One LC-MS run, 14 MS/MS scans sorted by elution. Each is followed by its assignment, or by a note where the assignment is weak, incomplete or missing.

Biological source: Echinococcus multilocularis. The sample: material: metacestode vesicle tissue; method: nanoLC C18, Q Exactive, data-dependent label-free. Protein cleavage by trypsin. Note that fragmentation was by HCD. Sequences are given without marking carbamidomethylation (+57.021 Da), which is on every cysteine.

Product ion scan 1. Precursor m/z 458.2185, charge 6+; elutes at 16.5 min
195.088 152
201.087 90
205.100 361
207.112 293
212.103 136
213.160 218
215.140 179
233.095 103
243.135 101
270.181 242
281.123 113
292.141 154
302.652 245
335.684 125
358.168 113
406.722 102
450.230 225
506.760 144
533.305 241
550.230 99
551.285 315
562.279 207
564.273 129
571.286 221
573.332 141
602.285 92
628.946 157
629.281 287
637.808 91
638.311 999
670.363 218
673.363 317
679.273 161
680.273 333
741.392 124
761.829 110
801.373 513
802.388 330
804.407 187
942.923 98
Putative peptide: VLGPGSGPGHPAGHHQMTSHYSTSSTR picked at isotope +1 (90%)
Calculated mass: 2742.2681 Da
Explained intensity: 36%
Peak labels: internal GPG (212.103), b2 (213.160), b3 (270.181), internal PGH (292.141), y4 (450.230), y17+++ (628.946), y11++ (629.281), y6 (638.311), y7 (801.373), y17++ (942.923)

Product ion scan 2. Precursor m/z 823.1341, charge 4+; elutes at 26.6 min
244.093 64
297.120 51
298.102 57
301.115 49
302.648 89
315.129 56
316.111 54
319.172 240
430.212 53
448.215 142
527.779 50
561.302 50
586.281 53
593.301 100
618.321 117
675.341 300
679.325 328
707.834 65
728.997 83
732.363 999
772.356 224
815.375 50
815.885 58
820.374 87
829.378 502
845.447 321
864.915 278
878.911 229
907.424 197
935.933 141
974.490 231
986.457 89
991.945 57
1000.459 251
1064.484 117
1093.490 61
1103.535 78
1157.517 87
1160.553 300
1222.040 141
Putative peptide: RPFRPSQNAMGDGENVGGEQGEELGGGLEGSR picked at isotope +2 (99%)
Calculated mass: 3286.5021 Da
Explained intensity: 90%
Peak labels: internal EN (244.093), internal GEQ-H2O (297.120), internal GEE-H2O (298.102), internal GEN (301.115), internal GEQ (315.129), internal GEE (316.111), y3 (319.172), y4 (448.215), b9++ (527.779), y5 (561.302), b16+++ (586.281), b10++ (593.301), y6 (618.321), y7 (675.341), b12++ (679.325), b13++ (707.834), b21+++ (728.997), y8 (732.363), b14++ (772.356), y17++ (815.885), b15-H2O++ (820.374), b15++ (829.378), y9 (845.447), b16++ (878.911), b17++ (907.424), b18++ (935.933), y10 (974.490), b19-NH3++ (991.945), b19++ (1000.459), b20++ (1064.484), y11 (1103.535), b22++ (1157.517), y12 (1160.553), b23++ (1222.040)

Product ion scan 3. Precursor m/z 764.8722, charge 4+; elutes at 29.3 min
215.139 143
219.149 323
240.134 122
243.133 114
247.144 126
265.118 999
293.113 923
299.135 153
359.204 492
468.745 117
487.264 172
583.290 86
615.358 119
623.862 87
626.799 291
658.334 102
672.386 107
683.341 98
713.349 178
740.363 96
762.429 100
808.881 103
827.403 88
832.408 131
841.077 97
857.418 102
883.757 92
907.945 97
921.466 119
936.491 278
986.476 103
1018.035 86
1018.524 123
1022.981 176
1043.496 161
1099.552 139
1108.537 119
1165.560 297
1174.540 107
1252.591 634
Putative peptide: YEIECVRPGLSSPSNISGGDSSFKQPSR picked at isotope +2 (90%)
Calculated mass: 3053.4513 Da
Explained intensity: 68%
Peak labels: internal EI-CO (215.139), internal EI (243.133), a2 (265.118), b2 (293.113), internal PSN (299.135), y3 (359.204), y8++ (468.745), y4 (487.264), y11++ (583.290), y5 (615.358), y12++ (626.799), y13++ (683.341), y14++ (740.363), y6 (762.429), y16++ (832.408), y25+++ (883.757), y8 (936.491), y10 (1108.537), y11 (1165.560), y12 (1252.591)

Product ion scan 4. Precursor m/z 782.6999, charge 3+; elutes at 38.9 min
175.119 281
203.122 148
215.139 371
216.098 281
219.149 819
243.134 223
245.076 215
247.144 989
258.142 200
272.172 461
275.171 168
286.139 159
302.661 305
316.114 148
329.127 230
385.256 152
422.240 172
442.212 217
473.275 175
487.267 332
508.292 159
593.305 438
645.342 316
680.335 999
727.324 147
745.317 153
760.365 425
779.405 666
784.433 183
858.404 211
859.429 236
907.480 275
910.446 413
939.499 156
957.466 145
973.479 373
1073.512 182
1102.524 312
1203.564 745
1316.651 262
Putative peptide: LESSPCALVADEYMVSGNFQK picked at isotope +1 (99%)
Calculated mass: 2344.0715 Da
Explained intensity: 40%
Peak labels: a2 (215.139), b2 (243.134), y2-NH3 (258.142), y2 (275.171), internal VAD (286.139), internal ADE (316.114), internal PCA (329.127), y3 (422.240), internal PCAL (442.212), y5 (593.305), y6 (680.335), b7 (745.317), y7 (779.405), b8 (858.404), y8 (910.446), b9 (957.466), y9 (1073.512)

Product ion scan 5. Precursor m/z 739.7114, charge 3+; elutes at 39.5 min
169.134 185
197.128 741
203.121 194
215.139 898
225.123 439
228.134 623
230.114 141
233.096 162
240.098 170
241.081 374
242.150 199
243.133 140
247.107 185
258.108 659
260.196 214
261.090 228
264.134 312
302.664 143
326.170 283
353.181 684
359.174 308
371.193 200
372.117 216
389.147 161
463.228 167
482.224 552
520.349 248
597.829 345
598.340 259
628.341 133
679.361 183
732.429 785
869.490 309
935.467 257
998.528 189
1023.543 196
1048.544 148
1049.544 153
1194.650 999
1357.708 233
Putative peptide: ELQEMVQYPVEHPDLFLK picked at isotope +2 (99%)
Calculated mass: 2214.1031 Da
Explained intensity: 80%
Peak labels: internal PV-CO (169.134), internal PV (197.128), a2 (215.139), b2-H2O (225.123), internal VQ (228.134), internal QE-CO (230.114), internal EM-CO (233.096), internal QE-H2O (240.098), internal LQ (242.150), b2 (243.133), internal QE (258.108), y2 (260.196), internal EM (261.090), internal PVE (326.170), b3-H2O (353.181), internal MVQ (359.174), b3 (371.193), internal QEM (389.147), internal PVEH (463.228), b4-H2O (482.224), y4 (520.349), y10++ (597.829), y11++ (679.361), y6 (732.429), y7 (869.490), y8 (998.528), y10 (1194.650), y11 (1357.708)

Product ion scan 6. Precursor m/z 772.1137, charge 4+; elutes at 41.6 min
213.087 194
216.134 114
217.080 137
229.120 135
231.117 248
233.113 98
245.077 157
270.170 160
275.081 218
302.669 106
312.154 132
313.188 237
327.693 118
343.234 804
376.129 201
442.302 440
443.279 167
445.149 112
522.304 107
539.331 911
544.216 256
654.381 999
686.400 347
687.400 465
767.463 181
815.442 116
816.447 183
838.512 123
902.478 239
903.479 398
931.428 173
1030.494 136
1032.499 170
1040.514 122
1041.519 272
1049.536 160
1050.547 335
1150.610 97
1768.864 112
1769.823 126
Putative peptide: CNTSVLDEADTPQDHEFWTALPDVPVK picked at isotope +1 (90%)
Calculated mass: 3083.4182 Da
Explained intensity: 35%
Peak labels: b2 (275.081), internal PDV (312.154), y6++ (327.693), y3 (343.234), b3 (376.129), y4 (442.302), b4-H2O (445.149), b5-H2O (544.216), y6 (654.381), y7 (767.463)

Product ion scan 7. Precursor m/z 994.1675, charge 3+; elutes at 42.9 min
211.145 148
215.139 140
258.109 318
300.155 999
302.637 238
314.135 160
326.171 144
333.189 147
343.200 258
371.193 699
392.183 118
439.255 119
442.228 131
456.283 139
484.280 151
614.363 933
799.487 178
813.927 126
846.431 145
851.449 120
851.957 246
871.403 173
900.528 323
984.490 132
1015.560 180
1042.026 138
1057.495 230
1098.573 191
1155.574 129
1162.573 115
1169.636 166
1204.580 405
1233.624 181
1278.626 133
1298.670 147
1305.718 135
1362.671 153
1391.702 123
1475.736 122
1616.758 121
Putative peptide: LADALADNIDYLSQLEAM[Oxidation]DTGKPLASAR picked at isotope +2 (55%) / LADALADNIDYLSQ[Deamidated]LEAM[Oxidation]DTGKPLASAR picked at isotope +1 (30%) / none of these (15%)
The extra dalton could be deamidation or an isotope peak.
Peak labels for the leading candidate: internal PL (211.145), internal ADA (258.109), b3 (300.155), y3 (333.189), a4 (343.200), b4 (371.193), internal IDY (392.183), internal QLEA (442.228), a5 (456.283), b5 (484.280), y6 (614.363), y8 (799.487), y9 (900.528), y10 (1015.560), y11 (1162.573), y12-CH4SO (1169.636), y12 (1233.624), y13-CH4SO (1298.670), y13 (1362.671), y14 (1475.736)

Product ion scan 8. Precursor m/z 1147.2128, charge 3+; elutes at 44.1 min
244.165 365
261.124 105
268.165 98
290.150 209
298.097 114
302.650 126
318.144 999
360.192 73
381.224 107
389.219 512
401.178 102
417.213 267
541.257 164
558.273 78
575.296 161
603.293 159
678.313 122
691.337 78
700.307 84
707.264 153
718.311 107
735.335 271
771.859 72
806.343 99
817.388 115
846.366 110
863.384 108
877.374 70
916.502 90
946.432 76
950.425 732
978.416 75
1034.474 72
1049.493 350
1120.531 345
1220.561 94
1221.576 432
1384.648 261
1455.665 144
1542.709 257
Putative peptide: GPYVWDVEGNKYLDFLSAYTAVSQGHCHPK picked at isotope +1 (95%)
Calculated mass: 3437.6139 Da
Explained intensity: 81%
Peak labels: y2 (244.165), internal PY (261.124), a3 (290.150), internal HC (298.097), b3 (318.144), internal PYV (360.192), y3 (381.224), a4 (389.219), b4 (417.213), y4 (541.257), a5 (575.296), b5 (603.293), y5 (678.313), b6-H2O (700.307), y6 (735.335), y14++ (771.859), b7 (817.388), y7-NH3 (846.366), b8 (946.432), y8 (950.425), y9 (1049.493), y10 (1120.531), y11 (1221.576), y12 (1384.648), y14 (1542.709)

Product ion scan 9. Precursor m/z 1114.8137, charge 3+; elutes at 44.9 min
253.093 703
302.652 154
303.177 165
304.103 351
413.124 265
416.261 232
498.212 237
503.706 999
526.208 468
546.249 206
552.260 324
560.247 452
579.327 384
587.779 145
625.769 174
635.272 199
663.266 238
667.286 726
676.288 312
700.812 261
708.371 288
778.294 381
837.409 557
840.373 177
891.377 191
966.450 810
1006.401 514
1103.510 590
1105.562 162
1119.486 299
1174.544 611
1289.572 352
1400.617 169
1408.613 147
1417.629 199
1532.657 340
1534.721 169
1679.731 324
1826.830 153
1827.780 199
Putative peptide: HDCLHDLDIMTYFFDQDAHEEEYLQR picked at isotope +2 (99%)
Calculated mass: 3339.4237 Da
Explained intensity: 89%
Peak labels: b2 (253.093), y2 (303.177), b3 (413.124), y3 (416.261), a4 (498.212), b8++ (503.706), b4 (526.208), y8++ (552.260), b9++ (560.247), y4 (579.327), y9++ (587.779), b10++ (625.769), a5 (635.272), b5 (663.266), b11-H2O++ (667.286), b11++ (676.288), y11-NH3++ (700.812), y5 (708.371), b6 (778.294), y6 (837.409), y13++ (840.373), b7 (891.377), y7 (966.450), b8 (1006.401), y8 (1103.510), b9 (1119.486), y9 (1174.544), y10 (1289.572), y11-NH3 (1400.617), y11 (1417.629), y12 (1532.657), y13 (1679.731)

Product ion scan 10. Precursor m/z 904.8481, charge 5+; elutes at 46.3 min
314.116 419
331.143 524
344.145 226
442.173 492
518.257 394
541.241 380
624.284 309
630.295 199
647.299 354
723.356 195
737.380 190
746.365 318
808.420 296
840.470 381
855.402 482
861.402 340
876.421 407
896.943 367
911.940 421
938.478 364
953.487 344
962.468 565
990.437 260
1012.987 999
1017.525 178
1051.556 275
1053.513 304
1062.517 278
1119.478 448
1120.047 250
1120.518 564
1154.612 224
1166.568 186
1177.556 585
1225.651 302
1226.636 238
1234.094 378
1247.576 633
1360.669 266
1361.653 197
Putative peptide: QAMQVTVDPEHKFDLAIQLDDVTTAYDLIKEEDVEGNEAK picked at isotope +2 (85%) / none of these (15%)
Calculated mass: 4517.1796 Da
Explained intensity: 76%
Peak labels: b3-NH3 (314.116), b3 (331.143), internal LDD (344.145), b4-NH3 (442.173), y5 (518.257), b5-NH3 (541.241), y11++ (624.284), y6 (647.299), y13++ (737.380), y7 (746.365), b8-H2O (855.402), y8 (861.402), y15++ (876.421), b16-H2O++ (896.943), y16++ (911.940), b17-H2O++ (953.487), b17++ (962.468), y9 (990.437), y18++ (1012.987), b18-H2O++ (1017.525), b28+++ (1053.513), y19++ (1062.517), y10 (1119.478), y20++ (1120.047), y21++ (1177.556), y22++ (1234.094), y11 (1247.576), y12 (1360.669)

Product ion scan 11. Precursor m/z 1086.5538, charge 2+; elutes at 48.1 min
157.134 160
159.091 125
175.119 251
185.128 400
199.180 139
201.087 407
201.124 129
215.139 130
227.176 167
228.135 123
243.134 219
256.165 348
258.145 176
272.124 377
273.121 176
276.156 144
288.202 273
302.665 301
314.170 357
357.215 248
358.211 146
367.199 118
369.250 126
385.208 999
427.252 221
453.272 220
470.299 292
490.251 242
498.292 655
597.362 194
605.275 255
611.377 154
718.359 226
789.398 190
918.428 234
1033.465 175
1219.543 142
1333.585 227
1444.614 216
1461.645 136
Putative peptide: LAAEILVQNWDEALDDVEK picked at isotope +1 (99%)
Calculated mass: 2170.0794 Da
Explained intensity: 81%
Peak labels: a2 (157.134), Imm-W (159.091), b2 (185.128), internal IL-CO (199.180), internal AE (201.087), internal EI-CO (215.139), internal IL (227.176), internal VQ (228.135), internal EI (243.134), b3 (256.165), y2-H2O (258.145), internal AAE (272.124), y2 (276.156), internal AEI (314.170), y3-H2O (357.215), b4-H2O (367.199), b4 (385.208), internal AEIL (427.252), a5 (470.299), y4 (490.251), b5 (498.292), y5 (605.275), b6 (611.377), y6 (718.359), y7 (789.398), y8 (918.428), y9 (1033.465), y10 (1219.543), y11 (1333.585), y12-NH3 (1444.614), y12 (1461.645)

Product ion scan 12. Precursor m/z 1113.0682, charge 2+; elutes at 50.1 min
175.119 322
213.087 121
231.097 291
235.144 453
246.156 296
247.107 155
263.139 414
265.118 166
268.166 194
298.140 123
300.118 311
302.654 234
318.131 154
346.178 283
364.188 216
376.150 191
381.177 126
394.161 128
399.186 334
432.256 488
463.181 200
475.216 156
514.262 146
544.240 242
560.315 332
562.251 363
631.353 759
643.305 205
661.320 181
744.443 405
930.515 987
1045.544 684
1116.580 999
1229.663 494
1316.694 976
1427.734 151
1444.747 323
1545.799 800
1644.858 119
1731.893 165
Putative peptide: VYTESVTQSLADWLAQSVAR picked at isotope +1 (99%)
Calculated mass: 2223.1172 Da
Explained intensity: 87%
Peak labels: y1 (175.119), internal TE-H2O (213.087), internal TE (231.097), a2 (235.144), y2 (246.156), internal YT-H2O (247.107), b2 (263.139), internal YT (265.118), internal TES-H2O (300.118), internal TES (318.131), b3-H2O (346.178), b3 (364.188), internal YTE-H2O (376.150), internal YTE (394.161), y4 (432.256), b4-H2O (475.216), y5 (560.315), b5-H2O (562.251), y6 (631.353), b6-H2O (661.320), y7 (744.443), y8 (930.515), y9 (1045.544), y10 (1116.580), y11 (1229.663), y12 (1316.694), y13-NH3 (1427.734), y13 (1444.747), y14 (1545.799), y15 (1644.858), y16 (1731.893)

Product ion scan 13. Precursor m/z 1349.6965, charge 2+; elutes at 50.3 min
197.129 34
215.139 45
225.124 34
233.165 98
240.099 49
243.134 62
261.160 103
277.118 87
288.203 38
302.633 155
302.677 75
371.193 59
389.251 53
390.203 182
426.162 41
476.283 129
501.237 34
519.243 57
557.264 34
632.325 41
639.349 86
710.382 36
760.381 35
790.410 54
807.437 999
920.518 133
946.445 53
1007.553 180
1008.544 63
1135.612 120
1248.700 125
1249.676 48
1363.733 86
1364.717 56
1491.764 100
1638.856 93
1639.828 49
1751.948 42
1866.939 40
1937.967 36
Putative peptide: LFELEQADLFQDLQSLPAYSTIR picked at isotope +1 (98%)
Calculated mass: 2696.3697 Da
Explained intensity: 84%
Peak labels: internal TI-H2O (197.129), internal TI (215.139), internal EL-H2O (225.124), a2 (233.165), internal EL (243.134), b2 (261.160), internal FE (277.118), y2 (288.203), internal LEQ (371.193), y3 (389.251), b3 (390.203), y4 (476.283), internal FELE (519.243), b5 (632.325), y5 (639.349), y6 (710.382), b6 (760.381), y7-NH3 (790.410), y7 (807.437), y8 (920.518), b8 (946.445), y9 (1007.553), y10 (1135.612), y11 (1248.700), y12 (1363.733), y13 (1491.764), y14 (1638.856), y15 (1751.948), y16 (1866.939), y17 (1937.967)

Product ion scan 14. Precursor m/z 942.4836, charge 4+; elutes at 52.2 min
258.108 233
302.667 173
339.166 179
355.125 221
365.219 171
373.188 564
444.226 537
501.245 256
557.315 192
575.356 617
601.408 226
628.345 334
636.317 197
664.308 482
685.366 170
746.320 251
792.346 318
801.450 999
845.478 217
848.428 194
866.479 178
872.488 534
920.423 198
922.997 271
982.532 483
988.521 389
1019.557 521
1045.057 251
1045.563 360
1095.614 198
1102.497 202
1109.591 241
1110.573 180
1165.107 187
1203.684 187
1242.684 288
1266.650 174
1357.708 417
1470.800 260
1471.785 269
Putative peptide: IAPQFAGYQQQDAQELMNFLLDFLHEDLNKVK picked at isotope +3 (85%) / none of these (15%)
Calculated mass: 3762.8716 Da
Explained intensity: 54%
Peak labels: internal PQF (373.188), internal APQF (444.226), internal PQFAG (501.245), b5 (557.315), y5 (601.408), b6 (628.345), internal PQFAGY (664.308), b7 (685.366), y7 (845.478), b8 (848.428), y15++ (922.997), y8 (982.532), y16++ (988.521), y17++ (1045.057), y17++ iso1 (1045.563), y9 (1095.614), y18++ (1109.591), y19-NH3++ (1165.107), y10 (1242.684), y21++ (1266.650), y11 (1357.708), y12 (1470.800)